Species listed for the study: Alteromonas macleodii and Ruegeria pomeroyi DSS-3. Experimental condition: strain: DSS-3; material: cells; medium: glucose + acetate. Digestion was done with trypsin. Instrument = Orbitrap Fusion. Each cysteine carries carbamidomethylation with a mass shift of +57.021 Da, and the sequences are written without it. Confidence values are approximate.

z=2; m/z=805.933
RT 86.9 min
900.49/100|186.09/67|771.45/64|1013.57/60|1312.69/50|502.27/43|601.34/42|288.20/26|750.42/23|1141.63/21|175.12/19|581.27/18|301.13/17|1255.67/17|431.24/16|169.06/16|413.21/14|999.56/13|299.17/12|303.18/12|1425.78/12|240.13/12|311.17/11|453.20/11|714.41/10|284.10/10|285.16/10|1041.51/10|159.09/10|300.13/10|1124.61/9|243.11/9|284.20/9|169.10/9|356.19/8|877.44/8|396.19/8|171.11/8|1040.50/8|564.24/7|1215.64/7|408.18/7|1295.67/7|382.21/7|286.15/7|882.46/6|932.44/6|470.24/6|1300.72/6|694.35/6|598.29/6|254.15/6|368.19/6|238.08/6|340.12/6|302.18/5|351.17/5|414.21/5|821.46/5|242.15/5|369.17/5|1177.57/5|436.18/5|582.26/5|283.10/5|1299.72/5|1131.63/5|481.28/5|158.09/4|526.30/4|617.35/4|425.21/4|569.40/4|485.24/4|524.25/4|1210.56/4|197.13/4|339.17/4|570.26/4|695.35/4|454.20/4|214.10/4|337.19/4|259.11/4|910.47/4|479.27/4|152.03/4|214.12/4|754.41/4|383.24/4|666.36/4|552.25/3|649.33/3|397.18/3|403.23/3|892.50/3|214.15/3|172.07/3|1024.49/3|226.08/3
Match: GQIGNQIEGIVAQQR, probability 99%
Elemental formula: C67H115N23O23
Theoretical neutral mass: 1609.8536 Da
Intensity explained: 64%
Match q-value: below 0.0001
From protein: Membrane fusion protein (MFP) family protein (SPO3729, Q5LM35)
Residues: 164-178
Interpreted peaks:
900.49 → y8
186.09 → b2
771.45 → y7
1013.57 → y9
1312.69 → y12
502.27 → y4
601.34 → y5
1141.63 → y10
175.12 → y1
581.27 → b6-NH3
1255.67 → y11
431.24 → y3
169.06 → b2-NH3
413.21 → internal QIGN
299.17 → b3
303.18 → y2
1425.78 → y13
453.20 → b5-NH3
285.16 → internal IGN
300.13 → internal GNQ
1124.61 → y10-NH3
243.11 → internal NQ
284.20 → internal IVA
356.19 → b4
171.11 → internal IG
1295.67 → y12-NH3
286.15 → y2-NH3
470.24 → b5
694.35 → b7-NH3
598.29 → b6
414.21 → y3-NH3
242.15 → internal QI
158.09 → a2
485.24 → y4-NH3
339.17 → b4-NH3
214.15 → internal QI-CO
172.07 → internal GN